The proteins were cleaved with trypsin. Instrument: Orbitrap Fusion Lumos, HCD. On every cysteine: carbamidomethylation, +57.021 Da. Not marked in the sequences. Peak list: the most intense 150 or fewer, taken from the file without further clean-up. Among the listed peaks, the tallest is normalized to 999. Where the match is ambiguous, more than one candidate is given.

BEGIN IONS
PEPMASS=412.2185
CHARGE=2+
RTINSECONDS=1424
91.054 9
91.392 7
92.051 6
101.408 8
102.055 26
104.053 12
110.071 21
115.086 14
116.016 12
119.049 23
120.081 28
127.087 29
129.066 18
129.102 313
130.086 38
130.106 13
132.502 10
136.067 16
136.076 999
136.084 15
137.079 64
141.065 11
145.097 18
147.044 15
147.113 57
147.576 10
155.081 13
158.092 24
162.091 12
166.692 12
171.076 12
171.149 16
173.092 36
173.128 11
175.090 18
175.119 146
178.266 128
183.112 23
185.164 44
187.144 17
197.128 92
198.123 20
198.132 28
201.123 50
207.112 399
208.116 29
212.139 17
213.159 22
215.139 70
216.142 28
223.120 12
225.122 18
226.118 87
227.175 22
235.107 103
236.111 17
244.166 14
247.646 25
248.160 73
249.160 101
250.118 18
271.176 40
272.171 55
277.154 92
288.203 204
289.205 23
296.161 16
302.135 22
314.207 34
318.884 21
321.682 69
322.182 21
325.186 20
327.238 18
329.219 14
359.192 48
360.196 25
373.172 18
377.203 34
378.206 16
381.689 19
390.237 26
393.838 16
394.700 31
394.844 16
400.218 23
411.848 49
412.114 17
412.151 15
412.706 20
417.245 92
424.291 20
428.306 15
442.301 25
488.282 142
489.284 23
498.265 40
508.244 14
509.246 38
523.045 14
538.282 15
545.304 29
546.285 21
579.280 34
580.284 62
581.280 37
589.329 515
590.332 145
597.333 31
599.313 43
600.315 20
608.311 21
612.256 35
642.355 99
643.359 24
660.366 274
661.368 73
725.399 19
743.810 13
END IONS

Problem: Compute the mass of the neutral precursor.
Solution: That works out to 822.422 Da: (m/z − 1.00728) × 2.

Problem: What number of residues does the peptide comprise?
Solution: The peptide has 7 residues.

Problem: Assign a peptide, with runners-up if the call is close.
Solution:
  YATAEIR (prob. 99%)

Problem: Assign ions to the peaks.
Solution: [(102.055, "Imm-E"), (136.076, "Imm-Y"), (137.079, "Imm-Y 13C"), (145.097, "AT-CO internal"), (155.081, "AT-H2O internal"), (158.092, "y1-NH3"), (173.092, "AT internal"), (175.119, "y1"), (207.112, "a2"), (208.116, "a2 13C"), (235.107, "b2"), (236.111, "b2 13C"), (271.176, "y2-NH3"), (288.203, "y2"), (289.205, "y2 13C"), (302.135, "TAE internal"), (321.682, "y6-H2O²⁺"), (322.182, "y6-H2O²⁺ 13C"), (373.172, "ATAE internal"), (400.218, "y3-NH3"), (417.245, "y3"), (488.282, "y4"), (489.284, "y4 13C"), (589.329, "y5"), (590.332, "y5 13C"), (642.355, "y6-H2O"), (643.359, "y6-H2O 13C"), (660.366, "y6"), (661.368, "y6 13C")]

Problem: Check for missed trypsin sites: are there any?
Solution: There are none.

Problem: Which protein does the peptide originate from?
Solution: Ganglioside induced differentiation associated protein 1 like 1 (GDAP1L1, A0A096NXA4, Papio anubis), residues 195 to 201.

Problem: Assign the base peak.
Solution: The peak at m/z 136.076 is the ion Imm-Y, which here means the immonium ion of tyrosine.

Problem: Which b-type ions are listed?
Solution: b2.